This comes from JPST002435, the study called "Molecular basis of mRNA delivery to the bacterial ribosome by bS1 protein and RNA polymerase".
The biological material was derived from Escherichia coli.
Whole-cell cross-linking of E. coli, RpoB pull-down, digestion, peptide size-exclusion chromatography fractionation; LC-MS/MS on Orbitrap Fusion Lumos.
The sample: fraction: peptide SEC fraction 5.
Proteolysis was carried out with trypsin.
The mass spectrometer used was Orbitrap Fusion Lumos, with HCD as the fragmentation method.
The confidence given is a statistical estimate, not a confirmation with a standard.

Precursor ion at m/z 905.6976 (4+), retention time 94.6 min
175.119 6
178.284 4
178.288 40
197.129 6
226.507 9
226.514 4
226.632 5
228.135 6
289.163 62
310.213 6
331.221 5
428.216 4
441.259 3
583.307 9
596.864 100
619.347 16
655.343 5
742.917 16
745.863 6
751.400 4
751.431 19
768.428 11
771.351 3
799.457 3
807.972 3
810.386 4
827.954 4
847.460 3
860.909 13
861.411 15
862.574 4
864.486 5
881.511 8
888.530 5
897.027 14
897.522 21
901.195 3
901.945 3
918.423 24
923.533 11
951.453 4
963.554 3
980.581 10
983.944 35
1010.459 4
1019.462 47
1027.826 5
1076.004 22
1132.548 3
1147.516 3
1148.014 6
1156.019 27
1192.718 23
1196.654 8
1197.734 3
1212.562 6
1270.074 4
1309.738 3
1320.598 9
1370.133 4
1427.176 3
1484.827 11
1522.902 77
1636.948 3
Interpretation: LNEALNILVTDIC(+57.02)LAMDTEVC(+57.02)SVYLADHDRR [0.99]
Mods: carbamidomethylation on C13 and carbamidomethylation on C21; Monoisotopic mass: 3618.7480 Da; Precursor mass error: +3.7 ppm; Bond coverage: 19 of 30; Organism: Escherichia coli; Observed mass: 3618.761 Da; Order not shown by the fragments: L1-N2, E3-A4, L5-N6, V20-D27, H28-D29
Assigned peaks: 1019.462 y17++, 983.944 y16++, 1156.019 y19++, 918.423 y15++, 1076.004 y18++, 861.411 y14++ isotope, 860.909 y14++, 768.428 b7, 980.581 b9, 1320.598 y22++, 583.307 y4, 1196.654 b11, 881.511 b8, 228.135 b2, 745.863 y12++, 1148.014 y19-NH3++ isotope, 175.119 y1, 1212.562 y20++, 331.221 y2, 655.343 b6, 864.486 b8-NH3, 1270.074 y21++, 810.386 y13++, 1010.459 y17-H2O++, 751.400 b7-NH3, 1370.133 y23++, 428.216 b4, 951.453 y24+++, 1147.516 y19-NH3++, 963.554 b9-NH3, 901.195 p-H2O++++, 1309.738 b12